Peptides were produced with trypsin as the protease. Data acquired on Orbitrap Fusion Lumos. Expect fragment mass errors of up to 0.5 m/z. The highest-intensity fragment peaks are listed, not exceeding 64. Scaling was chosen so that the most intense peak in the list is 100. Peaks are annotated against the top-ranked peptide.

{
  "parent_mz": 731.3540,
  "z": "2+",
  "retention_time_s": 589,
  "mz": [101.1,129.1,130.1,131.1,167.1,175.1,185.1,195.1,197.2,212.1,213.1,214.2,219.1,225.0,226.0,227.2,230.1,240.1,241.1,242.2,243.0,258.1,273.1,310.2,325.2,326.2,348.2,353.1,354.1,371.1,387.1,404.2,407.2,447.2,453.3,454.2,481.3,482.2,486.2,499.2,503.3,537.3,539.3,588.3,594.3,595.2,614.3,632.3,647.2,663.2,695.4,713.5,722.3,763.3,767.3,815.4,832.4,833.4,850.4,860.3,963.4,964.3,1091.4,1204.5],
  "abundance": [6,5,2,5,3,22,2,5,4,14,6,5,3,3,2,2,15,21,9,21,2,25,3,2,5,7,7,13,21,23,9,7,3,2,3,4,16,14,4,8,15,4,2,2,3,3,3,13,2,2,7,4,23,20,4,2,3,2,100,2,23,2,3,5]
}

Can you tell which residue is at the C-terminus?
R = arginine.

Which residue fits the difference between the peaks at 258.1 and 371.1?
The difference is 113.0, which corresponds to leucine or isoleucine (L/I), residue mass 113.1.

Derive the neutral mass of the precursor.
1460.693 Da, calculated as (m/z − 1.00728) × 2.

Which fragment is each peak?
  850.4 y7
  258.1 b2
  371.1 b3
  722.3 precursor-H2O^2+
  963.4 y8
  175.1 y1
  240.1 b2-H2O
  354.1 b3-NH3
  763.3 y6
  481.3 b4-H2O
  503.3 y4
  230.1 a2
  632.3 y5
  353.1 b3-H2O
  387.1 y3-NH3
  499.2 b4
  404.2 y3
  101.1 a1
  1204.5 y10
  537.3 y9-H2O^2+
  486.2 y4-NH3
  595.2 b5-NH3
  273.1 y2-NH3
  614.3 y5-H2O
  832.4 y7-H2O
  594.3 b5-H2O
  1091.4 y9
  964.3 y8 13C

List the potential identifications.
  QELQISMEVNDR - almost certain, 99%

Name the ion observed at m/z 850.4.
The signal at m/z 850.4 is annotated y7: the last 7 residues (SMEVNDR), charge 1+.

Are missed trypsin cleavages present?
No missed cleavages.